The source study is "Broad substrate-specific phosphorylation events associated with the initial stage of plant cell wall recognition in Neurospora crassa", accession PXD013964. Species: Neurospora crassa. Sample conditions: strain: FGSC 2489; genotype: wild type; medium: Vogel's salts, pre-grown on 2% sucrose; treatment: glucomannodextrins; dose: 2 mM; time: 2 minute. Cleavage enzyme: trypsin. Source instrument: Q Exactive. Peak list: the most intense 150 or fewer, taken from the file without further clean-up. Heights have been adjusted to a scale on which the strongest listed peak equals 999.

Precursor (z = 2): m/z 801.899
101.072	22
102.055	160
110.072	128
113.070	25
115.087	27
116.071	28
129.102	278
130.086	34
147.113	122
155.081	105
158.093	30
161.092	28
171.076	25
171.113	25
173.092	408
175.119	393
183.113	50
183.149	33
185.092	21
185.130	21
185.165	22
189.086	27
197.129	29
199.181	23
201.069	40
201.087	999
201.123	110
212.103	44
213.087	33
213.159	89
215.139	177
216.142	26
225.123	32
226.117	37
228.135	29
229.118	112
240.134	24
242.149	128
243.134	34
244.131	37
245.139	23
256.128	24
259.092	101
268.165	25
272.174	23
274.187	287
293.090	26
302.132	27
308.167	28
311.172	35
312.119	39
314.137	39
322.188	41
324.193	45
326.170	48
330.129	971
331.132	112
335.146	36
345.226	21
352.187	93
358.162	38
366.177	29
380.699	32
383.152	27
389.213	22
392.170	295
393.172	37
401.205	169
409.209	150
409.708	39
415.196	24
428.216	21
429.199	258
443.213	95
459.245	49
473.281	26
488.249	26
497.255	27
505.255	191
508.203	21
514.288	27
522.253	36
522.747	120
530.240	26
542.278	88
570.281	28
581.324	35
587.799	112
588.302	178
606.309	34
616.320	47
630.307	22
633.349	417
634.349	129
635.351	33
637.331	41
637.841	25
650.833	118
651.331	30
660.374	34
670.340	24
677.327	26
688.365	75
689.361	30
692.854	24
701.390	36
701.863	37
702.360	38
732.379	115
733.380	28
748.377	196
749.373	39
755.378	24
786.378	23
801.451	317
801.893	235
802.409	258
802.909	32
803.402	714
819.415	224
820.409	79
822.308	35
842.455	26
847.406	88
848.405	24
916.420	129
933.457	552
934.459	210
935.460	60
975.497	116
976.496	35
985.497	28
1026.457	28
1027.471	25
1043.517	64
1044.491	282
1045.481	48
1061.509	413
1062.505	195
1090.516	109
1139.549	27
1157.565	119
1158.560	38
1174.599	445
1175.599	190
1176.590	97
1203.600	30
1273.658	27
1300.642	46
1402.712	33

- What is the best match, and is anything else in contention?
  - AEEVLQNADKLGC[Carbamidomethyl]R (confidence 99%)

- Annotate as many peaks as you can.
  101.072 (immonium Q); 102.055 (immonium E); 158.093 (y1-NH3); 171.113 (LG internal); 173.092 (a2); 175.119 (y1); 185.165 (VL-CO internal); 201.087 (b2); 201.123 (EV-CO internal); 213.159 (VL internal); 229.118 (EV internal); 242.149 (LQ internal); 244.131 (DK internal); 259.092 (EE internal); 302.132 (a3); 312.119 (b3-H2O); 330.129 (b3); 331.132 (b3 13C); 335.146 (y2); 358.162 (EEV internal); 392.170 (y3); 393.172 (y3 13C); 401.205 (y7-H2O 2+); 429.199 (b4); 505.255 (y4); 514.288 (a5); 522.253 (y9-H2O 2+); 522.747 (y9-NH3 2+); 542.278 (b5); 587.799 (y10 2+); 606.309 (b11 2+); 616.320 (y5-NH3); 633.349 (y5); 634.349 (y5 13C); 635.351 (y5 13C2); 637.331 (y11 2+); 670.340 (b6); 692.854 (y12-H2O 2+); 701.863 (y12 2+); 702.360 (y12 2+ 13C); 748.377 (y6); 801.893 (prec 2+); 819.415 (y7); 916.420 (y8-NH3); 933.457 (y8); 934.459 (y8 13C); 935.460 (y8 13C2); 1043.517 (y9-H2O); 1044.491 (y9-NH3); 1061.509 (y9); 1062.505 (y9 13C); 1157.565 (y10-NH3); 1158.560 (y10-NH3 13C); 1174.599 (y10); 1175.599 (y10 13C); 1273.658 (y11); 1402.712 (y12)

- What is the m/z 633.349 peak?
  m/z 633.349 represents y5, namely the last 5 residues (KLGCR), charge 1+.

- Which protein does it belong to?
  Fimbrin (fim, Q7RVP7), residues 351 to 364.

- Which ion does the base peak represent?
  What appears at m/z 201.087 is b2, namely the first 2 residues (AE), charge 1+.